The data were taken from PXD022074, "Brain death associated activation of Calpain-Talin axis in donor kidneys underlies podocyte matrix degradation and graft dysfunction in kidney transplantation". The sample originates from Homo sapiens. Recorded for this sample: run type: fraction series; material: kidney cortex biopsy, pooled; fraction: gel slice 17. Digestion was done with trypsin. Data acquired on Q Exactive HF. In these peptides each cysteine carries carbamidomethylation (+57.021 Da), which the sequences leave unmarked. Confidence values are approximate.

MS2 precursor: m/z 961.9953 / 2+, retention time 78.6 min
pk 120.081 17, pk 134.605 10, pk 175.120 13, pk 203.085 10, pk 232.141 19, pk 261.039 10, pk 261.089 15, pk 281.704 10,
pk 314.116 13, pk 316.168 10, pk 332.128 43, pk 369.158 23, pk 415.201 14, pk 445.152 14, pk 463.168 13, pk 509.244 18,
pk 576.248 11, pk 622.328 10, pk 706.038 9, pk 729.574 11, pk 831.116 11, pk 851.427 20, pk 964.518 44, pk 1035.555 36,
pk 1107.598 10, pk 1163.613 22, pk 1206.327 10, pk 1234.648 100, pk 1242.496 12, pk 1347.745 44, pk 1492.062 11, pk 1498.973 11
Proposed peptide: EMAMLIAQALQTINYGR
Posterior probability: 0.99
PTMs: none
Monoisotopic mass: 1921.9754 Da
Error: +0.3 ppm
Explained intensity: 73%
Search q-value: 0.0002
Interpreted peaks:
175.12	y1
232.14	y2
509.24	y4
622.33	y5
851.43	y7
964.52	y8
1035.56	y9
1163.61	y10
1234.65	y11
1347.75	y12
261.09	b2
332.13	b3
463.17	b4
576.25	b5
314.12	b3-H2O
445.15	b4-H2O
203.09	internal-MA
316.17	internal-AML